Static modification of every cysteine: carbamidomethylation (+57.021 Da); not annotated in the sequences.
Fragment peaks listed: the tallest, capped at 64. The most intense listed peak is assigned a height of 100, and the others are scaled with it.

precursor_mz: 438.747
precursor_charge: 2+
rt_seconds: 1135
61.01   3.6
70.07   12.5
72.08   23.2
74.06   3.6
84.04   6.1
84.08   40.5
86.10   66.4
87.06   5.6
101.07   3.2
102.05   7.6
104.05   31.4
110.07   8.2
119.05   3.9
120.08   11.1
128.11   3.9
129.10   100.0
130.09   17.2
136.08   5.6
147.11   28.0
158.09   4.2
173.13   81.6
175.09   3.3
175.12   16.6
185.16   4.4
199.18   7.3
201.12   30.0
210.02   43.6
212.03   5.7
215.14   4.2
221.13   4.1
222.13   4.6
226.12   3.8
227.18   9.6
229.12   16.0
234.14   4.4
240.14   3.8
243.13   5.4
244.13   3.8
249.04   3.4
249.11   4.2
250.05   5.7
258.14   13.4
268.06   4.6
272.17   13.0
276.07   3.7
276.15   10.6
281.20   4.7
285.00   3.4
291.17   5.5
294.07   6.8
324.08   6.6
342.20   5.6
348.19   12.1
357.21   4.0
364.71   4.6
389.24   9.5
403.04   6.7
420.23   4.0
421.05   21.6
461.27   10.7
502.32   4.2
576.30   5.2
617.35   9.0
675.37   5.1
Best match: KMDELLK (30%) or KMDEILK (30%) or LSEVVGSGK selected as M+1 (5%)
Observed mass: 875.479 Da
Annotated peaks, taking the likeliest candidate: {"147.11": "y1", "502.32": "y4", "617.35": "y5", "129.10": "y1-H2O", "130.09": "y1-NH3", "84.04": "imm E-H2O", "84.08": "imm K-NH3", "86.10": "imm L/I", "102.05": "imm E", "104.05": "imm M"}

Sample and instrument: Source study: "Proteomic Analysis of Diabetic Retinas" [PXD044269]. Material from Mus musculus was analysed. The study asks how diabetes changes the retinal proteome and O-glycoproteome in mice. Retinas from streptozotocin-induced diabetic and vehicle-treated control mice were taken 12 weeks after injection and analysed by global GeLC-MS/MS proteomics, with a separate O-glycan enriched workflow. Sample conditions: strain: C57BL/6J; material: retina; extract: global proteome (no glycan enrichment). The protein sample was treated with trypsin for digestion. Acquisition details: instrument LTQ Orbitrap Velos, fragmentation HCD.